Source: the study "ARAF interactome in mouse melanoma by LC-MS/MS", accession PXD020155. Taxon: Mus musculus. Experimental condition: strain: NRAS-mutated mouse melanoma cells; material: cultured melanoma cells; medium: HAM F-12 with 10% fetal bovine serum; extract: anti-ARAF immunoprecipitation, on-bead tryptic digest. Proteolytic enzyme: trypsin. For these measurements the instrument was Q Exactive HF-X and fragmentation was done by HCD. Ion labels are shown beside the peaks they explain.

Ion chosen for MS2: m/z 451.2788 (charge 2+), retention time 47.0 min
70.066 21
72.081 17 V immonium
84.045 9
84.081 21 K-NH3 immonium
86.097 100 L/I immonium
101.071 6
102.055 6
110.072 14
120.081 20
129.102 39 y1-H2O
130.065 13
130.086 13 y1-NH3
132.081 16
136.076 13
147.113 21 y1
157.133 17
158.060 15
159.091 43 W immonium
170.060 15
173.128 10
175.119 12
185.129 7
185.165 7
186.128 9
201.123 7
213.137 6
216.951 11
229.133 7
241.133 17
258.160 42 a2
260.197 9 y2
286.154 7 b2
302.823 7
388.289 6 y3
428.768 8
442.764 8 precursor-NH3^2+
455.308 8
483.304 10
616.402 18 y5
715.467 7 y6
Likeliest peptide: WVLDKLK - 98%
Mods: none; Elemental formula: C44H72N10O10; Error: -0.3 ppm; Backbone bonds with an ion: 5 of 6; Observed mass: 900.543 Da; Residues the ladder does not order: L3-D4